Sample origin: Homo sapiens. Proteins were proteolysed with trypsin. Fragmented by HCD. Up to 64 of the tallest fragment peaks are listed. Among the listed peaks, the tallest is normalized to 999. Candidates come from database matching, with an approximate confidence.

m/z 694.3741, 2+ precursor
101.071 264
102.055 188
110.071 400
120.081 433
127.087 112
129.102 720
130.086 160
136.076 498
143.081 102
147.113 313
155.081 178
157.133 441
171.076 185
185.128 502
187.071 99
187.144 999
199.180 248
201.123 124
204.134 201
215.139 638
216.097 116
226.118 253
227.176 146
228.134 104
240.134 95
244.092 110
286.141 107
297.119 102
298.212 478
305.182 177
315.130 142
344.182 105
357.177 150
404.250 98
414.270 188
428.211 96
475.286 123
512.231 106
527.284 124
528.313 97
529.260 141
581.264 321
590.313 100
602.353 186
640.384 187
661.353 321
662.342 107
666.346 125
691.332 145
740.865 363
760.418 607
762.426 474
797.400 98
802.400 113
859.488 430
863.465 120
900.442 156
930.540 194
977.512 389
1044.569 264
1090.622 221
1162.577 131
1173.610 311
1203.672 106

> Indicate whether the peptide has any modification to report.
No.

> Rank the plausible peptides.
TLENAVVADAVASK
Est. probability: 99%

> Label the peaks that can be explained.
187.144 (a(2)), 129.102 (y(1)-H2O), 215.139 (b(2)), 760.418 (y(8)), 859.488 (y(9)), 661.353 (y(7)), 147.113 (y(1)), 1173.610 (y(12)), 1044.569 (y(11)), 102.055 (imm(E)), 305.182 (y(3)), 130.086 (y(1)-NH3), 357.177 (int(LEN)), 315.130 (int(ENA)), 529.260 (b(5)), 475.286 (y(5)), 286.141 (int(VAD)), 512.231 (b(5)-NH3), 344.182 (b(3)), 297.119 (int(ENA-H2O)), 590.313 (y(6)), 404.250 (y(4)), 428.211 (int(LENA))

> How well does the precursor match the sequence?
The computed m/z is 694.3750; the error is therefore -1.3 ppm.

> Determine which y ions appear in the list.
y1, y3, y4, y5, y6, y7, y8, y9, y11 and y12.

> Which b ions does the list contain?
b2, b3 and b5.